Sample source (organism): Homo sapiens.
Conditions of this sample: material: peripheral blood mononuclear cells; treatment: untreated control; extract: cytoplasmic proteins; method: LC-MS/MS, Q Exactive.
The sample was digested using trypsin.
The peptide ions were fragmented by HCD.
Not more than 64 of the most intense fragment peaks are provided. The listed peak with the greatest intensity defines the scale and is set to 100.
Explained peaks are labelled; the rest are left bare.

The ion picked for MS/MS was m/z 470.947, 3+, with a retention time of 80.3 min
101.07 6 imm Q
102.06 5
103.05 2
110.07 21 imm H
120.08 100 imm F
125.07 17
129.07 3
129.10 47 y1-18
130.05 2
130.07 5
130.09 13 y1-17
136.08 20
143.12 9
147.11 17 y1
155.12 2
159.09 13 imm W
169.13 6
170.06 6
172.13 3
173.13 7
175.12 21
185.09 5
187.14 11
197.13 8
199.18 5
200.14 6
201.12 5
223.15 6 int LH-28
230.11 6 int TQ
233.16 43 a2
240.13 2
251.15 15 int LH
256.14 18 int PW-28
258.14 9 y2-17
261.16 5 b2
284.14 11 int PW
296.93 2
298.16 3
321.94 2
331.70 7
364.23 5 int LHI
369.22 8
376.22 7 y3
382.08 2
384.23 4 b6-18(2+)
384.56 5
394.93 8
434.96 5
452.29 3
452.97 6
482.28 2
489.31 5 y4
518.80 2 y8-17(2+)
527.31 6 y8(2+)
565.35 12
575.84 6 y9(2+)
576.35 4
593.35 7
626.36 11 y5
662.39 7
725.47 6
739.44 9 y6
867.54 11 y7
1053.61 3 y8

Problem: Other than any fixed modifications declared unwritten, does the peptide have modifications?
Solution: No, nothing to report.

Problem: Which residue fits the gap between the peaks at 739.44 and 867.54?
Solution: The peaks are 128.10 apart, matching lysine (K) with residue mass 128.09.

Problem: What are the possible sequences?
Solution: LFPWKLHITQK, 0.99

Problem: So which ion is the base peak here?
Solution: The m/z 120.08 peak is imm F, meaning the immonium ion of phenylalanine.